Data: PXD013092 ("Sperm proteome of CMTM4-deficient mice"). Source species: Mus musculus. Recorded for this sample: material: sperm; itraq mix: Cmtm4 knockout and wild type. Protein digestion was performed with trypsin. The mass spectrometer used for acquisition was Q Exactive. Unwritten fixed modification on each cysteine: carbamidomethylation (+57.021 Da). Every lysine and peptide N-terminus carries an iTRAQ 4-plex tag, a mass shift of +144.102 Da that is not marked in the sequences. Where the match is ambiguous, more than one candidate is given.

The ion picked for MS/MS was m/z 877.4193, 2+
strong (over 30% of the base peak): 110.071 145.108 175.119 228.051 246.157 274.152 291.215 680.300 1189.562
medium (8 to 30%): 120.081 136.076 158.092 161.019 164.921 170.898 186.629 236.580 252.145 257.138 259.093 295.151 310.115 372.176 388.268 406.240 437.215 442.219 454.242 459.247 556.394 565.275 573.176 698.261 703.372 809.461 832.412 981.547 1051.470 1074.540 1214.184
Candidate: EYQDIEEMIFHR 99%
Formula: C75[13C]3H116N19[15N]O24S; Explained intensity: 68%; Cleavages seen: 8 of 11; Protein match: Amine oxidase [copper-containing] 3 (Aoc3, O70423); Precursor neutral mass: 1752.824 Da; Order not fixed by the main ion series: I5-E6, M8-I9, F10-H11
Interpreted peaks: 175.12 is y1, 680.30 is b4, 110.07 is immonium H, 274.15 is b1, 246.16 is a1, 145.11 is intact tag, 1189.56 is y9, 565.28 is b3, 1074.54 is y8, 120.08 is immonium F, 437.22 is b2, 703.37 is y5, 295.15 is y2-NH3, 832.41 is y6, 442.22 is y3-NH3, 158.09 is y1-NH3, 372.18 is int. IEE, 459.25 is y3, 1051.47 is b7, 259.09 is int. EE, 136.08 is immonium Y